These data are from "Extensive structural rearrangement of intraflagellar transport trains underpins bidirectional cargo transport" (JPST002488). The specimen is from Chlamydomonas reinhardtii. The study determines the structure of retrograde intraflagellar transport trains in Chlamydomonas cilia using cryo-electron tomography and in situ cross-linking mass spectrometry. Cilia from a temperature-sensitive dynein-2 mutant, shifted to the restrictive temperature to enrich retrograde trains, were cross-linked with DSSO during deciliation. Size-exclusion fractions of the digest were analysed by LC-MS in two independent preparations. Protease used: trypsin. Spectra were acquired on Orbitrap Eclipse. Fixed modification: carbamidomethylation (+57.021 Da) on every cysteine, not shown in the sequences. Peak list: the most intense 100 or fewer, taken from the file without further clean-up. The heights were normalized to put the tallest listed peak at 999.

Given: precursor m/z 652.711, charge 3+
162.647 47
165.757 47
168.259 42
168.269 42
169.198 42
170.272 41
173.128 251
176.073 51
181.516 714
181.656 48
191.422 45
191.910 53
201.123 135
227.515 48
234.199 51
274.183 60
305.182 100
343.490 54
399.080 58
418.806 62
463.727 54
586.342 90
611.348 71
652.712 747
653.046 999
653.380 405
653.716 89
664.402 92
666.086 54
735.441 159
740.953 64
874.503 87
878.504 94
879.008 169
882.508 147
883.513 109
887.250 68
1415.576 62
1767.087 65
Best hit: SLFEKDKLLFAFVLASK
Certainty: 0.90
PTMs: none
Calculated monoisotopic mass: 1955.1132 Da
Bond coverage: 5 of 16
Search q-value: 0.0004
Order not fixed by the main ion series: S1-L2, F3-L9, F12-L14, A15-K17
Ions assigned:
  305.182 y3
  664.402 y6
  735.441 y7
  882.508 y8
  878.504 y15 2+
  201.123 b2
  611.348 b10 2+
  173.128 a2
  652.712 parent 3+
  653.046 parent 3+ isotope
  653.380 parent 3+ 2nd isotope
  653.716 parent 3+ 3rd isotope
  879.008 y15 2+ isotope
  883.513 y8 isotope